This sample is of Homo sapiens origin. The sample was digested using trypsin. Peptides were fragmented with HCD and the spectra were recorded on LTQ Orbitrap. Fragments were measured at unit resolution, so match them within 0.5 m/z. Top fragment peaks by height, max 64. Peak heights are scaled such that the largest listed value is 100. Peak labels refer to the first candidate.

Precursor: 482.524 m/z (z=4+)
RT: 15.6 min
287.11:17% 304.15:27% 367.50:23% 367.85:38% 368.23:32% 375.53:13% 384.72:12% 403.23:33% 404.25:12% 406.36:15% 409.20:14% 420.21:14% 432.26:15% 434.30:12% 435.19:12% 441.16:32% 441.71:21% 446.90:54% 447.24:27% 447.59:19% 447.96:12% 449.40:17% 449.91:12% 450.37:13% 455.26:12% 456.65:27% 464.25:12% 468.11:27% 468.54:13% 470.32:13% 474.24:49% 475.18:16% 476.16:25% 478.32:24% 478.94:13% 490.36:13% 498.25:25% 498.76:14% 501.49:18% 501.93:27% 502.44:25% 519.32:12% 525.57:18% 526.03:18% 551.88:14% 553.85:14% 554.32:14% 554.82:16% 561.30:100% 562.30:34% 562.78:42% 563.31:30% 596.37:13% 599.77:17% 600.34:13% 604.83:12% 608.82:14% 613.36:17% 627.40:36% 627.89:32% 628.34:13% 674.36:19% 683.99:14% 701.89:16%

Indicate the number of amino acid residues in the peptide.
Residue count: 16.

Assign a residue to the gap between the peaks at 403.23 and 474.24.
Measured gap 71.01 versus residue mass 71.04: a match to alanine (A).

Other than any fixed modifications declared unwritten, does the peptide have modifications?
None to report.

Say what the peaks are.
y2 +ER = 304.15, y3 +V = 403.23, y4 +A = 474.24, y5 +S = 561.30, y6 +L = 674.36, b9²⁺ = 562.78, b10²⁺ +E = 627.40, b11²⁺ +L = 683.99, y2-NH3 = 287.11, y3 isotope = 404.25, y4 isotope = 475.18, y5 isotope = 562.30

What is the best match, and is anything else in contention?
TRPRKEVKEELSAVER (0.99)

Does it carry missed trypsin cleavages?
3 (after R4, K5 and K8).

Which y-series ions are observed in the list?
y2, y3, y4, y5 and y6.